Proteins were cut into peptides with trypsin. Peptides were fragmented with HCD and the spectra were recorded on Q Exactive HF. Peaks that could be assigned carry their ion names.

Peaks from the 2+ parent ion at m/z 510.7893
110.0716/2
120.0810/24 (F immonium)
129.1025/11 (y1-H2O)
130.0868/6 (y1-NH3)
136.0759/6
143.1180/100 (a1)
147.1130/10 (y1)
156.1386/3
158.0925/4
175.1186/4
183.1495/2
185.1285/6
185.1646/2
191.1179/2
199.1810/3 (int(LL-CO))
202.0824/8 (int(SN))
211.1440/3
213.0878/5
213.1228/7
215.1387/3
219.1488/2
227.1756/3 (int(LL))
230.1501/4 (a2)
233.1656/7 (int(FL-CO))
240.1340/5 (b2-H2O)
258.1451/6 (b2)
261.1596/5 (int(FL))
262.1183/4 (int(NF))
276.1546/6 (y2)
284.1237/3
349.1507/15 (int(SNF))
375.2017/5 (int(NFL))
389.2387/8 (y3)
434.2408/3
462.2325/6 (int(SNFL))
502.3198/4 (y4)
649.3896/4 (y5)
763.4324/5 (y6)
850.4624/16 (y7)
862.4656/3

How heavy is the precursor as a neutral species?
From (m/z − 1.00728) × 2 we get 1019.564 Da.

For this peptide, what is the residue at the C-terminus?
Lysine (K).

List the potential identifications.
[Carbamidomethyl]-ISNFLLEK
Certainty: fairly high, 85%

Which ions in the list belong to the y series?
y1, y2, y3, y4, y5, y6 and y7.